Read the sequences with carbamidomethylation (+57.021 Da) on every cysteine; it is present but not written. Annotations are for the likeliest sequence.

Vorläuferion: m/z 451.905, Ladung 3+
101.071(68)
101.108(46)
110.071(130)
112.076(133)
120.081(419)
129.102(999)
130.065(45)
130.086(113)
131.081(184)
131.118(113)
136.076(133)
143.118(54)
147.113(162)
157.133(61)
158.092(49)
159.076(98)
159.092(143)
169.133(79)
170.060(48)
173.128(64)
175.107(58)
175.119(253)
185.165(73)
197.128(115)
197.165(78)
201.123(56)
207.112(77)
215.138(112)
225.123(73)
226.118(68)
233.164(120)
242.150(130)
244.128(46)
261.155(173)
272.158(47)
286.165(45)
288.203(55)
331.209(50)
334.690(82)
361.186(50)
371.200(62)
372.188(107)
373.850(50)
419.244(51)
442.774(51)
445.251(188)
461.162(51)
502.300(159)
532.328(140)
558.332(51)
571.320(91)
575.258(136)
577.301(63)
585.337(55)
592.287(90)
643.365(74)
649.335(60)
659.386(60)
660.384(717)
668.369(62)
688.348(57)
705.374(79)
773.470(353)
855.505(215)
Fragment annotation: {"147.113": "y1+ +K", "261.155": "y2+ +N", "131.081": "y2++", "502.300": "y4+ +IQ", "649.335": "y5+ +M(ox)", "158.092": "b2++ +KW", "592.287": "b4+ +YN", "705.374": "b5+ +L", "129.102": "y1-H2O+", "130.086": "y1-NH3+", "244.128": "y2-NH3+", "372.188": "y3-NH3+", "585.337": "y5-CH4SO+", "575.258": "b4-NH3+", "688.348": "b5-NH3+", "101.108": "a1+", "101.071": "imm(Q)", "136.076": "imm(Y)", "159.092": "imm(W)"}
Likeliest peptide: KWYNLM(ox)IQNK
Confidence: high
Also possible: n/a
Modifications: oxidation on M6
Calculated monoisotopic mass: 1352.6911 Da
Intensity explained: 36%
Backbone bonds with an ion: 6 of 9
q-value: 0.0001
Source protein: Succinate-semialdehyde dehydrogenase, mitochondrial (ALDH5A1, P51649)
Position in protein: 126-135
Taxon: Homo sapiens
Measured neutral mass: 1352.693 Da
Probable second peptide in the scan: SALVKPVTINVGR, 3+, precursor 451.95. Ions: b2+ 159.076, y1+ 175.119, b3+ 272.158, y3+ 331.209, y4+ 445.251, y5+ 558.332, y6+ 659.386, y8+ 855.505

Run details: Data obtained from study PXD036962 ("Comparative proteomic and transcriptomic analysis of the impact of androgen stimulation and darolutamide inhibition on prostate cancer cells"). Derived from Homo sapiens. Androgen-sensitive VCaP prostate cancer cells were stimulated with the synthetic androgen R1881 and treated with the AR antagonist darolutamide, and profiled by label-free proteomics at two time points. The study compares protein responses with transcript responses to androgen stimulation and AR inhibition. Experimental condition: strain: VCaP; material: prostate cancer cell line. Protease for the digest: trypsin. For these measurements the instrument was Q Exactive Plus and fragmentation was done by HCD.